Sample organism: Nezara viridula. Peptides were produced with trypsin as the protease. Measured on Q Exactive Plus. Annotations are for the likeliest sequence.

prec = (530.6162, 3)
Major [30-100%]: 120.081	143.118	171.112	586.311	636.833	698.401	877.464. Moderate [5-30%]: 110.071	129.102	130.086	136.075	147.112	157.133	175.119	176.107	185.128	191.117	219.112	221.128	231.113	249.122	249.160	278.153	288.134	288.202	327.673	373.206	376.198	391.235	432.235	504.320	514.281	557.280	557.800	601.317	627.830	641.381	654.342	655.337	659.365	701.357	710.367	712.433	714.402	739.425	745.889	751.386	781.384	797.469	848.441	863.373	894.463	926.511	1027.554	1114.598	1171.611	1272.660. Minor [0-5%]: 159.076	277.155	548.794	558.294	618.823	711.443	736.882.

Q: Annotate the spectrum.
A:
mz,ion
147.112,y1 +K
278.153,y2 +M
391.235,y3 +I
504.320,y4 +I
641.381,y5 +H
698.401,y6 +G
797.469,y7 +V
926.511,y8 +E
1027.554,y9 +T
514.281,y9^2
1114.598,y10 +S
557.800,y10^2
1171.611,y11 +G
586.311,y11^2
1272.660,y12 +T
636.833,y12^2
710.367,y13^2 +F
745.889,y14^2 +A
171.112,b2 +VA
129.102,y1-H2O
130.086,y1-NH3
548.794,y10-H2O^2
627.830,y12-H2O^2
701.357,y13-H2O^2
736.882,y14-H2O^2
143.118,a2
159.076,int. TG
191.117,int. AF-CO
219.112,int. AF
221.128,int. FT-CO
231.113,int. FT-H2O
249.122,int. FT
110.071,imm(H)
120.081,imm(F)

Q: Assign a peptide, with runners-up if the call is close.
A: VAFTGSTEVGHIIMK
Confidence: 99%
Another precursor seems to contribute: RFQPPLPPPPPMGR [z=3] - y1 175.119, b3 432.235, y6 654.342, b6 739.425, y7 751.386, y8 848.441